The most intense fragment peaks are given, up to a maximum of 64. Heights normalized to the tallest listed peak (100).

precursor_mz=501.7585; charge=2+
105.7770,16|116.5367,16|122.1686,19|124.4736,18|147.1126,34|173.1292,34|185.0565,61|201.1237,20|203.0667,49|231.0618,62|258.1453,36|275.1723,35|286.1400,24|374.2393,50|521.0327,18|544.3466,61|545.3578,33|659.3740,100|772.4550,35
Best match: DDLDGIVQK
Estimated confidence: firm, 99%
PTMs: none
Elemental formula: C42H71N11O17
Calculated mass: 1001.5029 Da
Mass error: -0.5 ppm
Explained intensity: 67%
Bond coverage: 6 of 8
Protein match: 4-hydroxyphenylpyruvate dioxygenase (RvY_09880-1, A0A1D1VAW0)
Protein positions: 101-109
Order not shown by the fragments: G5-I6
Annotation:
y6: 659.3740
b2: 231.0618
y5: 544.3466
y3: 374.2393
a2: 203.0667
y2-17: 258.1453
y7: 772.4550
y2: 275.1723
y1: 147.1126
internal LDG: 286.1400

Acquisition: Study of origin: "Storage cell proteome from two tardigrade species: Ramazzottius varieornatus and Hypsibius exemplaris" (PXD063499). The study's record names Ramazzottius varieornatus and Hypsibius exemplaris. Conditions of this sample: material: storage cells; treatment: starved 48 h. Proteins were subjected to digestion with trypsin. Note that the data were acquired on Orbitrap Exploris 480 with HCD fragmentation.